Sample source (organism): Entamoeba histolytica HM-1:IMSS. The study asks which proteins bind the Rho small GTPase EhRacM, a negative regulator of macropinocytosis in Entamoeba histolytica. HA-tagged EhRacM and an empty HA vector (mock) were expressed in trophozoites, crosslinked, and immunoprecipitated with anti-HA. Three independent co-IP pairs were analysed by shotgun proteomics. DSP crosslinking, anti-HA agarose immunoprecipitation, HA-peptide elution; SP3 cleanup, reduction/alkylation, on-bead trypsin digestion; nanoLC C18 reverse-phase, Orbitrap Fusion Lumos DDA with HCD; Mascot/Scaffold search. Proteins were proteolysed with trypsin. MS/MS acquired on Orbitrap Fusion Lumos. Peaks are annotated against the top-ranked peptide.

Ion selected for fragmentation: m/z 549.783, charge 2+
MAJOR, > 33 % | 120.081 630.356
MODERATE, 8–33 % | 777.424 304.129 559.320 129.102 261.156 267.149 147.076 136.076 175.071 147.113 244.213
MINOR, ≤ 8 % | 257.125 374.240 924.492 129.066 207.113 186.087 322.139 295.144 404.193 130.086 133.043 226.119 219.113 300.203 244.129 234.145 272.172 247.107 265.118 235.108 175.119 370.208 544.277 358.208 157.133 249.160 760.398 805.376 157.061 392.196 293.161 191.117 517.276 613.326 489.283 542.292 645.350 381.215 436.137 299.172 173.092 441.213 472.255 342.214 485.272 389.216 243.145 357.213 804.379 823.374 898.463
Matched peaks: [(120.08, "imm F"), (129.07, "internal AG"), (129.10, "y1-H2O"), (130.09, "y1-NH3"), (147.08, "a2"), (147.11, "y1"), (157.06, "b2-H2O"), (175.07, "b2"), (186.09, "internal GQ"), (191.12, "internal FA-CO"), (207.11, "internal SF-CO"), (219.11, "internal FA"), (235.11, "internal SF"), (243.15, "y2-H2O"), (244.13, "y2-NH3"), (257.13, "internal AGQ"), (261.16, "y2"), (267.15, "internal FF-CO"), (295.14, "internal FF"), (299.17, "internal GQI"), (304.13, "b3-H2O"), (322.14, "b3"), (357.21, "y3-NH3"), (370.21, "internal AGQI"), (374.24, "y3"), (389.22, "y7^2+"), (404.19, "internal FAGQ"), (485.27, "y4-NH3"), (542.29, "y5-NH3"), (559.32, "y5"), (613.33, "y6-NH3"), (630.36, "y6"), (760.40, "y7-NH3"), (777.42, "y7"), (924.49, "y8")]
Top candidate: SSFFAGQINK
Posterior probability: 0.99
PTMs: none
Explained intensity: 82%
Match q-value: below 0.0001
Taxon: Entamoeba histolytica
Stretches of unproven order: G6-Q7